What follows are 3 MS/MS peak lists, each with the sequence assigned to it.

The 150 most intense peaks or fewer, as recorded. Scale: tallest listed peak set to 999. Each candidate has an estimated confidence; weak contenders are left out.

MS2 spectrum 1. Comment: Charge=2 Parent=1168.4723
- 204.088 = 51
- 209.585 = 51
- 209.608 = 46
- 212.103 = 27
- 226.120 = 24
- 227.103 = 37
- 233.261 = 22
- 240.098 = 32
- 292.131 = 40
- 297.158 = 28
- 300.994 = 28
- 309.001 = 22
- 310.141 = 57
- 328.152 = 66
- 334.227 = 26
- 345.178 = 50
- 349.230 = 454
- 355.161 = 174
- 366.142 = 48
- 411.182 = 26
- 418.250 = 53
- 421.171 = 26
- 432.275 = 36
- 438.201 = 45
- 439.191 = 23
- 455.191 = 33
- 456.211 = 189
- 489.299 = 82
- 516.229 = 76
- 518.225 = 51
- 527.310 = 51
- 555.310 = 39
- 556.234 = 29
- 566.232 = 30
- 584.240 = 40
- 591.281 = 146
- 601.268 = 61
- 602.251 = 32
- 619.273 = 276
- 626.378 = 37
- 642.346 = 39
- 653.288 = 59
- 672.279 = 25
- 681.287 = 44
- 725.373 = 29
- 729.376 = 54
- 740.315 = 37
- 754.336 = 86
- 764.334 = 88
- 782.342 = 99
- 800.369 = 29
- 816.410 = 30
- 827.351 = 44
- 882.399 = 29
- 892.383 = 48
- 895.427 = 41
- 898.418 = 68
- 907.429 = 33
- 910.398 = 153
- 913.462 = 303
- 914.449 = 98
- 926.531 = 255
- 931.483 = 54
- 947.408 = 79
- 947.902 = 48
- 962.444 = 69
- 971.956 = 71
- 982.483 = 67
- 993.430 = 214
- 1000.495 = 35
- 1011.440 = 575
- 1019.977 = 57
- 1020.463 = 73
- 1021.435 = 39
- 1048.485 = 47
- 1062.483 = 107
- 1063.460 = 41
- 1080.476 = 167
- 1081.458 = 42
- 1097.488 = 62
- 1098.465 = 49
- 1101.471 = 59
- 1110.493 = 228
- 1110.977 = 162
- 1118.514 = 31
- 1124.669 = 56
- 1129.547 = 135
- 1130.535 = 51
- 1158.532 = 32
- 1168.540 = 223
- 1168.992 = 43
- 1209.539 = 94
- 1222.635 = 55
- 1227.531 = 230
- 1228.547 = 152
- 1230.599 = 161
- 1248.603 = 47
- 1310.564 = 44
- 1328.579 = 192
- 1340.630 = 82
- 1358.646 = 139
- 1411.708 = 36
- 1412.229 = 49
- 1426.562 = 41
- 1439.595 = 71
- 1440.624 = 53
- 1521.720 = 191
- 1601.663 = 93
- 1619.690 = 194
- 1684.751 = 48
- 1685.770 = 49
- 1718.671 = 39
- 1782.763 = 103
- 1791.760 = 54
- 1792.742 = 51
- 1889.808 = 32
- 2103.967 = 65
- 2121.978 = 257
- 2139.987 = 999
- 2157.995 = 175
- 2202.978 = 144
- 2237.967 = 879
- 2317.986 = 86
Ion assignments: b8 at 1011.440 | y3 at 349.230 | y9-H3PO4 at 913.462 | b5 at 619.273 | b10-H3PO4 at 1227.531 | b8-H2O at 993.430 | y14-H3PO4 at 1619.690 | y12-H3PO4 at 1328.579 | b4 at 456.211 | internal PEQ at 355.161 | b7 at 910.398 | a5 at 591.281 | y15-H3PO4 at 1782.763 | b6 at 782.342 | b6-H2O at 764.334 | y4 at 516.229 | b3 at 328.152 | b5-H2O at 601.268 | y5 at 653.288 | b3-H2O at 310.141 | y7-H3PO4 at 729.376 | y4-H3PO4 at 418.250 | internal PEQY at 518.225 | b7-H2O at 892.383 | b4-H2O at 438.201 | internal PEQYY at 681.287 | y7 at 827.351 | y12 at 1426.562 | internal EQYY at 584.240 | y5-H3PO4 at 555.310 | y6-H3PO4 at 642.346 | y6 at 740.315 | internal QYY at 455.191 | b5-NH3 at 602.251 | y8-H3PO4 at 816.410 | a7 at 882.399 | internal EQY at 421.171
Call: TPEQYYQTFS(+79.97)PSSSHS(+79.97)PAR(+6.02)
Confidence in the match: 90%
Lower-ranked matches: TPEQYYQT(+79.97)FSPSSSHS(+79.97)PAR(+6.02), 10%
Explained intensity: 36%; Source protein: Retinoic acid-induced protein 1 (RAI1, Q7Z5J4); Neutral mass: 2334.930 Da; Order not fixed by the main ion series: T1-E3, F9-S12, P17-R19

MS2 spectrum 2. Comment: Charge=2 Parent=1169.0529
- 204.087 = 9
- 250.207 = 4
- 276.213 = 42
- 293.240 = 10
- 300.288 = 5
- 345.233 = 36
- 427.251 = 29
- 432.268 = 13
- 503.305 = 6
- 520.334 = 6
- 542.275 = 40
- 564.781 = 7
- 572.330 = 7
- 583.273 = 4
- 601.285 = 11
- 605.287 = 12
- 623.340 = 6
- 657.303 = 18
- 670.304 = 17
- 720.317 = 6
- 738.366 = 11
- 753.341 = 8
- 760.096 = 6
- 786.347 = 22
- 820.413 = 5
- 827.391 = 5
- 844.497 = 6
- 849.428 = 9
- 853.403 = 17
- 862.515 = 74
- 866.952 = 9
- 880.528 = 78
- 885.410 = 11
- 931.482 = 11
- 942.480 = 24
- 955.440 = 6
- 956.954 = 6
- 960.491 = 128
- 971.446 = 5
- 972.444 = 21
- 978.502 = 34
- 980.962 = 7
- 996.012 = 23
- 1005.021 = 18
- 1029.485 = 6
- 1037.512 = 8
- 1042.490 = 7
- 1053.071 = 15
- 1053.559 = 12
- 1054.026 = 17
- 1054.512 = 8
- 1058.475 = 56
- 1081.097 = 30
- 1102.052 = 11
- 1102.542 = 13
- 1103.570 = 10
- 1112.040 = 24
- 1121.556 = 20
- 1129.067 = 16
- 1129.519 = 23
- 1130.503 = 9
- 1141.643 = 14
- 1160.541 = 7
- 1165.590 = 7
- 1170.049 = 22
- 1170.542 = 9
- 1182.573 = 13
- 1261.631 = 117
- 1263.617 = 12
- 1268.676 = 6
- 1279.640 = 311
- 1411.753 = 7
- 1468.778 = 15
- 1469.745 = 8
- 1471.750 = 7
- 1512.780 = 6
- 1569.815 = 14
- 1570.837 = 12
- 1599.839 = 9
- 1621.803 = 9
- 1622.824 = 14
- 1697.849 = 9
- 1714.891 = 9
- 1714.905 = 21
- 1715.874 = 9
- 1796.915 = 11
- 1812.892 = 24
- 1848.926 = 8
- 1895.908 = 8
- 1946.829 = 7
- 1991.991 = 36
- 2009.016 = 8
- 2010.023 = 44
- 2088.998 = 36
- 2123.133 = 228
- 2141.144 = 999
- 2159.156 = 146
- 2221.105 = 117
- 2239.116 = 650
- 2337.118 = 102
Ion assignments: y11 at 1279.640 | b9-H3PO4 at 960.491 | y11-H2O at 1261.631 | b9 at 1058.475 | b2 at 276.213 | y4 at 542.275 | b3-H3PO4 at 345.233 | b19-H3PO4 at 2088.998 | y3 at 427.251 | b17-H3PO4 at 1812.892 | y6 at 786.347 | y8 at 972.444 | y5 at 657.303 | b6-H3PO4 at 670.304 | y13 at 1468.778 | y14 at 1569.815 | b4-H3PO4 at 432.268 | y10 at 1182.573 | y7 at 885.410 | b5 at 601.285 | y17-H3PO4 at 1796.915 | b16-H3PO4 at 1697.849 | b16-H3PO4^2 at 849.428 | precursor-NH3^2 at 1160.541 | y12 at 1411.753 | b18^2 at 1029.485 | internal PPLSVE at 623.340 | b5-H3PO4 at 503.305 | b5-H2O at 583.273
Call: R(+6.02)LS(+79.97)SAS(+79.97)TGK(+4.03)PPLSVEDDFEK(+4.03)
Confidence in the match: 85%
Lower-ranked matches: R(+6.02)LSS(+79.97)AS(+79.97)TGK(+4.03)PPLSVEDDFEK(+4.03), 10%
Explained intensity: 25%; Neutral mass: 2336.091 Da; Order not fixed by the main ion series: R1-L2, S3-A5, P11-L12, E19-K20

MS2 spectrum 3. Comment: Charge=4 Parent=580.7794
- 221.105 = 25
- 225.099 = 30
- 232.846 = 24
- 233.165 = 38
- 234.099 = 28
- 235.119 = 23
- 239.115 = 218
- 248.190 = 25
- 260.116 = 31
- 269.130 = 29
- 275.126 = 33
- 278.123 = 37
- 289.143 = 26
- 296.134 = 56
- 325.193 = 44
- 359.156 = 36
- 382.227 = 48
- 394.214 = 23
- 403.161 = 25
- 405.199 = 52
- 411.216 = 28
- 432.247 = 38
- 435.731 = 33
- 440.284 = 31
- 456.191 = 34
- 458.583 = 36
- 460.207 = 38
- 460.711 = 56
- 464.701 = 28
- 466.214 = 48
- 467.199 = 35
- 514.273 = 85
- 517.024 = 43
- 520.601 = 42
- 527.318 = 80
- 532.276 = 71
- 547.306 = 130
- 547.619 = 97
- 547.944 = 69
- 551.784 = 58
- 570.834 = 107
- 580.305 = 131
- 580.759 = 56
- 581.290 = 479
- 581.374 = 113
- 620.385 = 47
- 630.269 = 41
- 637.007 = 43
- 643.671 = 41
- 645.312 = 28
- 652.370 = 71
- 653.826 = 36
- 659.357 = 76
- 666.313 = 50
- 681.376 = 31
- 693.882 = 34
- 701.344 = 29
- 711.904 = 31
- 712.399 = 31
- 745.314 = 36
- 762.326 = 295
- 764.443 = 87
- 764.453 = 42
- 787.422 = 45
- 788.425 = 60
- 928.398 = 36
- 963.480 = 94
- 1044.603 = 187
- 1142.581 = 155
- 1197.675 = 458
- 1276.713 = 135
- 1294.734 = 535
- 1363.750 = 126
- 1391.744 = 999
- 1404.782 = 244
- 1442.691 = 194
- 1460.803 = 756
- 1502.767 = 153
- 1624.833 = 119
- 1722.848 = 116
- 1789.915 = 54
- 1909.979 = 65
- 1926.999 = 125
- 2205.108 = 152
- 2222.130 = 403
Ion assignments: y15-H3PO4 at 1460.803 | y13 at 1294.734 | y12 at 1197.675 | b7 at 762.326 | y13-H2O at 1276.713 | y14-H3PO4 at 1363.750 | y19-H3PO4 at 1926.999 | y11^2 at 570.834 | y10^2 at 527.318 | b3 at 296.134 | y18-H3PO4 at 1789.915 | y6 at 620.385 | b6-H2O at 630.269 | y13^3 at 432.247 | b3-H2O at 278.123 | b9-H3PO4 at 928.398 | internal SSSP at 359.156 | b7-NH3 at 745.314 | internal HSQN at 467.199 | y8^2 at 440.284 | b9-H3PO4^2 at 464.701
Call: GTHHSQNPS(+79.97)PGSSSPR(+6.02)PSVVGR(+6.02)
Confidence in the match: 90%
Explained intensity: 34%; Source protein: Rotatin (RTTN, Q86VV8); Neutral mass: 2319.088 Da; Order not fixed by the main ion series: G1-H3, H4-N7, P8-S9, P15-R16, P17-R22

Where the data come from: Organism of origin: Homo sapiens. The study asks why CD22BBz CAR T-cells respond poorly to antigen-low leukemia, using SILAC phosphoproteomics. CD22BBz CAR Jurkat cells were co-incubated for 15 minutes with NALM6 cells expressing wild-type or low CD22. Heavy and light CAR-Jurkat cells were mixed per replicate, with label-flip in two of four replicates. The digest was prepared with trypsin. Instrument = Q Exactive HF-X. Fragments with a clear isotope pattern were recalculated as singly charged ions.